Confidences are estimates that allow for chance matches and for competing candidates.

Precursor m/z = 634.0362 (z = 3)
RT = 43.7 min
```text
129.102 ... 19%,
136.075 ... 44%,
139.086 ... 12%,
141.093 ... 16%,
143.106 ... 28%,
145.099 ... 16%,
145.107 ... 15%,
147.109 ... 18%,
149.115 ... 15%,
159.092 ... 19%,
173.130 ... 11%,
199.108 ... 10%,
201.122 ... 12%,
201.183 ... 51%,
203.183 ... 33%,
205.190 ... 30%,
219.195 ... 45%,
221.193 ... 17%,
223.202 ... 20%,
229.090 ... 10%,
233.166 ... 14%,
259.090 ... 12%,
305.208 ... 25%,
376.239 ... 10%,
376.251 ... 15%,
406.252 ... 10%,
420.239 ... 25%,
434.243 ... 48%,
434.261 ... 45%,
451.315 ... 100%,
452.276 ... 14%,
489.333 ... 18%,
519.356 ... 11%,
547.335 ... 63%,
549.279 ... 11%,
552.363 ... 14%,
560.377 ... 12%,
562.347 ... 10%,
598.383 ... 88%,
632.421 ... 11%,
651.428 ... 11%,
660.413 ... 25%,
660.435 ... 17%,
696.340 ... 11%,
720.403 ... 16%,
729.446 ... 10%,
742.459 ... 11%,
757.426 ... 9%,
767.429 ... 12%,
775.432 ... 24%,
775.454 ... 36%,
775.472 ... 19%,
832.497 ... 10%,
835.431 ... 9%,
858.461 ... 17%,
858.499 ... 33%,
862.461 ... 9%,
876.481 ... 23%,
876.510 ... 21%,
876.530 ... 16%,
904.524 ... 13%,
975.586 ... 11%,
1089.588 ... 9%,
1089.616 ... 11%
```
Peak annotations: 451.315 (y1) | 598.383 (y2) | 406.252 (y4^2) | 434.261 (b1) | 547.335 (b2) | 660.413 (b3) | 775.454 (b4) | 876.510 (b5) | 975.586 (b6) | 1089.616 (b7) | 757.426 (b4-18) | 858.499 (b5-18) | 632.421 (a3)
Leading candidate: (itraq8)-ELLDTVNNVFK(itraq8)
Match confidence: confident, 99%
Modified residues: an iTRAQ 8-plex tag on the N-terminus and an iTRAQ 8-plex tag on K11 | Chemical formula: C72[13C]14H142N20[15N]2O25 | Error: -3.1 ppm | Explained intensity: 33% | Bonds covered: 9 of 10 | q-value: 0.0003 | Species: Felis catus

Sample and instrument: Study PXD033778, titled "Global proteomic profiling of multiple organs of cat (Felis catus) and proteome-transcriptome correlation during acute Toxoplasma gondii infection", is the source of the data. The analysed material came from Felis catus. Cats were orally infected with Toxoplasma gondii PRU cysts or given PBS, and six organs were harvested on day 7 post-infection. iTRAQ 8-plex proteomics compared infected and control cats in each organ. The peptides result from digestion with trypsin. Instrument: TripleTOF 5600.